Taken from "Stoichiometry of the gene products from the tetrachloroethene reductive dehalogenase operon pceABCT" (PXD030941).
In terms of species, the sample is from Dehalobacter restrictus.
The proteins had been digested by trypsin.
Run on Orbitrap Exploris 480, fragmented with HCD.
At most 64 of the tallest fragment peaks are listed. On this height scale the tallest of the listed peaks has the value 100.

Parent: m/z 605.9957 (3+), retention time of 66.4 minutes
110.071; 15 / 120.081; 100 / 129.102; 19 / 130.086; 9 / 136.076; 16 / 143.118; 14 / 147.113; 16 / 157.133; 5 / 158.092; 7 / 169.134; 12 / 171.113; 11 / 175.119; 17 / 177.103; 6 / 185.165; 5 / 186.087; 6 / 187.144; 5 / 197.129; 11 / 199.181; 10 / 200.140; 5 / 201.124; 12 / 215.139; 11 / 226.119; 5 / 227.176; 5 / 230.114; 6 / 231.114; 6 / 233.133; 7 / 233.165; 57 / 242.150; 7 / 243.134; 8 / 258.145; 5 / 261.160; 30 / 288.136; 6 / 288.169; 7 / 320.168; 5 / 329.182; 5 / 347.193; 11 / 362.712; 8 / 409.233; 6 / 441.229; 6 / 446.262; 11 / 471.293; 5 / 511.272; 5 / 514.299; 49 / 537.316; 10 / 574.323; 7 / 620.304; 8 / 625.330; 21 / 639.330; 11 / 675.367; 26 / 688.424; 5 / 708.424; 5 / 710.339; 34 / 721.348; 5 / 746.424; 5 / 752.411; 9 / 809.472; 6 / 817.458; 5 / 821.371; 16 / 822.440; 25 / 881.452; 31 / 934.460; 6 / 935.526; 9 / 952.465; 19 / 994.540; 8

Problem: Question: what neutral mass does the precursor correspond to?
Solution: That works out to 1814.965 Da: (m/z − 1.00728) × 3.

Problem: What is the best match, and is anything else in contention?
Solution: M[Oxidation]LLHQLEIFTQVAEK
ID confidence: 0.99

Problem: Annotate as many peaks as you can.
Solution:
110.071: Imm-H
120.081: Imm-F
129.102: y1-H2O
130.086: y1-NH3
147.113: y1
197.129: b2-CH4SO
233.133: a2
258.145: y2-H2O
320.168: b5++
329.182: y3-H2O
347.193: y3
441.229: b7++
446.262: y4
511.272: b4
574.323: y5
639.330: b5
675.367: y6
752.411: b6
817.458: b7-CH4SO
822.440: y7
881.452: b7
935.526: y8
994.540: b8

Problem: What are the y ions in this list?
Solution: y1, y3, y4, y5, y6, y7 and y8.